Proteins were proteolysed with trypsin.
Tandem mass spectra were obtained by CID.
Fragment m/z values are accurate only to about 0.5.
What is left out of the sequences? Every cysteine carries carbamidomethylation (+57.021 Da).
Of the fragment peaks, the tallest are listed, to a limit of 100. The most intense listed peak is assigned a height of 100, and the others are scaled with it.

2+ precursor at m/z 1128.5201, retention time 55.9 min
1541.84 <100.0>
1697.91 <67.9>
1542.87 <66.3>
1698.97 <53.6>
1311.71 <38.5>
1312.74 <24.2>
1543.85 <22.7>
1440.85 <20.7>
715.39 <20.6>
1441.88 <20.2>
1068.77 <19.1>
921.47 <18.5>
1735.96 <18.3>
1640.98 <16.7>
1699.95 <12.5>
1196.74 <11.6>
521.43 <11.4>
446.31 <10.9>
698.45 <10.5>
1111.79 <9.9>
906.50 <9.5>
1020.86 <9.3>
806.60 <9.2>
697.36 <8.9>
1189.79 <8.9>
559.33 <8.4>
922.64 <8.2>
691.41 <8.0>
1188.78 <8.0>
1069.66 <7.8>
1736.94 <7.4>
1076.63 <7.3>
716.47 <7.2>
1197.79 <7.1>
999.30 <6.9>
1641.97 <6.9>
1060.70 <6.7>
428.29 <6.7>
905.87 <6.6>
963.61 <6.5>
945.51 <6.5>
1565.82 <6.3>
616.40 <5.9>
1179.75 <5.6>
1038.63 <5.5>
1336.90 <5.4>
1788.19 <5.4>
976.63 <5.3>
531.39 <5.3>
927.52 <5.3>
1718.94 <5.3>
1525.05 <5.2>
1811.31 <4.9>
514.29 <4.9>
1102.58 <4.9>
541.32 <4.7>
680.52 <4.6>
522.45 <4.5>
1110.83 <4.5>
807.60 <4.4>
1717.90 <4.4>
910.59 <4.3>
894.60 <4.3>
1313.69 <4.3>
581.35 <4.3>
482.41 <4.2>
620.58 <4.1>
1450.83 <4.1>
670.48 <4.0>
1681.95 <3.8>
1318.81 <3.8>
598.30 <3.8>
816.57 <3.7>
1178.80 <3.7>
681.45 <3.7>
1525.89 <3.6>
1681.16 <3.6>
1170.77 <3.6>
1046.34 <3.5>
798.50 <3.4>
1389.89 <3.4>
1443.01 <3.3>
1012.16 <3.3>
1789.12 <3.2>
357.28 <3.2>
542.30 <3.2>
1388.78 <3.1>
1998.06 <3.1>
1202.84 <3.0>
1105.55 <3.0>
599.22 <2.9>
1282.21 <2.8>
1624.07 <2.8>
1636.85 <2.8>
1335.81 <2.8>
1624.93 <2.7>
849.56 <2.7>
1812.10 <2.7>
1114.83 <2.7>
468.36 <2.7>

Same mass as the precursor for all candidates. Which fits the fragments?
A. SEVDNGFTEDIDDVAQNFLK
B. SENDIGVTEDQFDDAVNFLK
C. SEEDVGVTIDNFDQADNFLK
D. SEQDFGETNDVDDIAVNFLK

The peptide is SENDIGVTEDQFDDAVNFLK (B).

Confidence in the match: firm, 99%
Matched peaks:
521.43	y4
620.58	y5
691.41	y6
806.60	y7
921.47	y8
1068.77	y9
1196.74	y10
1311.71	y11
1440.85	y12
1541.84	y13
1640.98	y14
1697.91	y15
849.56	y15²⁺
963.61	y17²⁺
1020.86	y18²⁺
446.31	b4
559.33	b5
616.40	b6
715.39	b7
816.57	b8
945.51	b9
1060.70	b10
1188.78	b11
1335.81	b12
1450.83	b13
1565.82	b14
1636.85	b15
1735.96	b16
1178.80	y10-H2O
1179.75	y10-NH3
428.29	b4-H2O
541.32	b5-H2O
598.30	b6-H2O
697.36	b7-H2O
698.45	b7-NH3
798.50	b8-H2O
927.52	b9-H2O
1170.77	b11-H2O
1717.90	b16-H2O
531.39	a5
522.45	y4 isotope
716.47	b7 isotope
807.60	y7 isotope
922.64	y8 isotope
1069.66	y9 isotope
1197.79	y10 isotope
1312.74	y11 isotope
1441.88	y12 isotope
1542.87	y13 isotope
1641.97	y14 isotope
1698.97	y15 isotope
1736.94	b16 isotope